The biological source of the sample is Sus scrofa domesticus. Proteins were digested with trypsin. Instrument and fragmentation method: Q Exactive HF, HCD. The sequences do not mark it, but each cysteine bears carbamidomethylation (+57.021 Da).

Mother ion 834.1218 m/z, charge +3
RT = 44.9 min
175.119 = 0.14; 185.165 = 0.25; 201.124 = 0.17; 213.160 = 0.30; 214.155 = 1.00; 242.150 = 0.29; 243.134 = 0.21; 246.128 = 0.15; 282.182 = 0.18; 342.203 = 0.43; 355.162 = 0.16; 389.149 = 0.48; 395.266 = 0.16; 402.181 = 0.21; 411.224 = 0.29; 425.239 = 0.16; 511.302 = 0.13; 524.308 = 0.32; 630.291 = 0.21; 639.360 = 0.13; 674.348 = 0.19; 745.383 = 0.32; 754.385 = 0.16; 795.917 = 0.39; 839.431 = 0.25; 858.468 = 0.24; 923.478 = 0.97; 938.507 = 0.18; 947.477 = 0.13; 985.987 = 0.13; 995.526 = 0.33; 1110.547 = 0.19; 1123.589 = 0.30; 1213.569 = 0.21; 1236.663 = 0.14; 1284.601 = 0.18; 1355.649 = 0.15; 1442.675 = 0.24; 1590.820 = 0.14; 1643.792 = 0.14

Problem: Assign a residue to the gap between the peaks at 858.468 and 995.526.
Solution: The step is 137.058; histidine (H) has residue mass 137.059 and matches it.

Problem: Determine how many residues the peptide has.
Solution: A total of 23 residues.

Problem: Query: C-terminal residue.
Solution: Arginine, R.

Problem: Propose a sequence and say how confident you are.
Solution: VLELSIPASPEQIQHLAGEIAER, probability 0.99

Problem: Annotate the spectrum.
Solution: 175.12 -> y1 | 185.17 -> a2 | 201.12 -> internal LS | 213.16 -> b2 | 214.16 -> internal QI-CO | 242.15 -> internal QI | 243.13 -> internal LE | 282.18 -> internal IPA | 342.20 -> b3 | 355.16 -> internal PEQ | 524.31 -> b5-H2O | 674.35 -> y6 | 745.38 -> y7 | 795.92 -> y14^2 | 839.43 -> y15^2 | 858.47 -> y8 | 923.48 -> y17^2 | 995.53 -> y9 | 1123.59 -> y10 | 1236.66 -> y11 | 1590.82 -> y14

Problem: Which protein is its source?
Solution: Laminin subunit beta-2 (LAMB2, A0A8D0Q8X1), residues 1628 to 1650 (shared; other genes: 9).

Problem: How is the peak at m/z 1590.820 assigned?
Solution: The ion y14 gives the peak at m/z 1590.820; it corresponds to the last 14 residues (PEQIQHLAGEIAER), charge 1+.

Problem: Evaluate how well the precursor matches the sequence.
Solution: The theoretical m/z is 834.1184, which gives an error of +4.1 ppm.